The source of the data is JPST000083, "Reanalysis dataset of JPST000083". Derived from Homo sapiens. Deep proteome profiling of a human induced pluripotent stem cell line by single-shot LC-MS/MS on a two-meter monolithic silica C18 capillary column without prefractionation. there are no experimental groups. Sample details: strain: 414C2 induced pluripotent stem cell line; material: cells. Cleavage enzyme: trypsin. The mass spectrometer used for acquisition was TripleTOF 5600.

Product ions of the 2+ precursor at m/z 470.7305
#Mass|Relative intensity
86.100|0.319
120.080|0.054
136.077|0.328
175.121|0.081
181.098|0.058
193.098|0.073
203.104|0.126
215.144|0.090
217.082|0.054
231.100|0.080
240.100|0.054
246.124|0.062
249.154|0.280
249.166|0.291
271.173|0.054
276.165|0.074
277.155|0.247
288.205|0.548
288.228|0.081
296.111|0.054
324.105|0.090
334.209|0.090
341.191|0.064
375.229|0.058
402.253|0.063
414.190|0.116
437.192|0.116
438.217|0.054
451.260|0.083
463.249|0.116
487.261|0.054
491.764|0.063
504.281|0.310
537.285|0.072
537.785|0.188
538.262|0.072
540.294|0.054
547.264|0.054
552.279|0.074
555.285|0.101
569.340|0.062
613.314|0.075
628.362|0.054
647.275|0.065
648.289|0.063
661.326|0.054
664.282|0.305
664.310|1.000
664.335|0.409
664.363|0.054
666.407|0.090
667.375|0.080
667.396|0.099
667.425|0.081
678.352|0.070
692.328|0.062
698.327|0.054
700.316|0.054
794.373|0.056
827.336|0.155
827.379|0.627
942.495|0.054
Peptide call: IYC[Carbamidomethyl]TDLR
Est. probability: 98%
Mods: carbamidomethylation on C3 | Monoisotopic mass: 939.4484 Da | Intensity explained: 51% | Residues whose order the peaks leave open: T4-D5
Peak annotations: 86.100 [imm L/I], 136.077 [imm Y], 175.121 [y1], 217.082 [TD internal], 249.166 [a2], 271.173 [y2-NH3], 277.155 [b2], 288.205 [y2], 296.111 [YC[Carbamidomethyl]-CO internal], 324.105 [YC[Carbamidomethyl] internal], 414.190 [y6^2], 437.192 [b3], 487.261 [y4-NH3], 504.281 [y4], 647.275 [y5-NH3], 664.310 [y5], 827.379 [y6]